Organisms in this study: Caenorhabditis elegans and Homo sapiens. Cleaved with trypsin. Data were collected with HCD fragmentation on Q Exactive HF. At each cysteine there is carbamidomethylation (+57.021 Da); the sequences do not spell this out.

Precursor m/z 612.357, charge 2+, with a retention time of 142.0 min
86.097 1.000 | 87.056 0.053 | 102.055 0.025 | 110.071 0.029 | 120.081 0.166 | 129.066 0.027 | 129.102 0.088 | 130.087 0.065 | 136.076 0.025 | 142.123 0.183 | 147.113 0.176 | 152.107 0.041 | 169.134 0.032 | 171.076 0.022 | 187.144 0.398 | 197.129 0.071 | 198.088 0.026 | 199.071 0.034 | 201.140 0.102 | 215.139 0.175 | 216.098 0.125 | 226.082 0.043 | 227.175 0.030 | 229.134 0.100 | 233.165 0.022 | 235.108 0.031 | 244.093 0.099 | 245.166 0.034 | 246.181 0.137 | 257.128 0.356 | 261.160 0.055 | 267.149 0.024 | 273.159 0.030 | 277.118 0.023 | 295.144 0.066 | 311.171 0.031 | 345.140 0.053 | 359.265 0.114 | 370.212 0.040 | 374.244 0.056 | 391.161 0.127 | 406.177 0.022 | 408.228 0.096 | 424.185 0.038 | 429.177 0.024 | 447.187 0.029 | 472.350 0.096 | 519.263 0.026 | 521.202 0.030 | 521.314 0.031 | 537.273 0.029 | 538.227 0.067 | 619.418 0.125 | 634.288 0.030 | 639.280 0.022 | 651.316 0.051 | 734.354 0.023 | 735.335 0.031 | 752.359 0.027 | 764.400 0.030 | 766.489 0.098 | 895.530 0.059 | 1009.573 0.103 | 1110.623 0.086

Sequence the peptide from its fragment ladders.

The precursor is at m/z 612.357, its charge is 2+, and its neutral mass is 1222.699 Da.

y series | from C-terminus | start H2O + H+ (19.018):
y1 147.113: +128.095 = K
y2 246.181: +99.068 = V
y3 359.265: +113.084 = L/I
y4 472.350: +113.085 = L/I
y5 619.418: +147.068 = F
y6 766.489: +147.071 = F
y7 895.530: +129.041 = E
y8 1009.573: +114.043 = N
y9 1110.623: +101.050 = T
Subtracting the last y ion from MH+: 113.08 = L/I

Beginning at a proton (1.007), read the b ions from the N-terminus:
b2 215.139: +214.132 = a gap that could be L/I + T
b 752.359: +537.220 = a stretch that the mass alone does not identify

Peptide match ITNEFFLLVK; calc. mass 1222.696 Da. Caveat: nothing in these steps tells L from I.

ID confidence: 99%
Marked peaks: 86.097: immonium L/I, 187.144: a2, 147.113: y1, 215.139: b2, 120.081: immonium F, 246.181: y2, 391.161: int. NEF, 216.098: int. TN, 619.418: y5, 359.265: y3, 1009.573: y8, 244.093: int. NE, 766.489: y6, 472.350: y4, 408.228: int. FFL, 129.102: y1-H2O, 1110.623: y9, 197.129: b2-H2O, 538.227: int. NEFF, 295.144: int. FF, 130.087: y1-NH3, 895.530: y7, 374.244: int. FLL, 261.160: int. FL, 345.140: int. TNE, 87.056: immonium N, 226.082: int. NE-H2O, 424.185: int. EFF, 311.171: b3-H2O, 521.314: int. FFLL, 735.335: b6-NH3, 227.175: int. LL, 537.273: int. EFFL, 752.359: b6, 198.088: int. TN-H2O, 102.055: immonium E, 267.149: int. FF-CO, 734.354: b6-H2O, 277.118: int. EF, 233.165: int. FL-CO, 406.177: int. EFF-H2O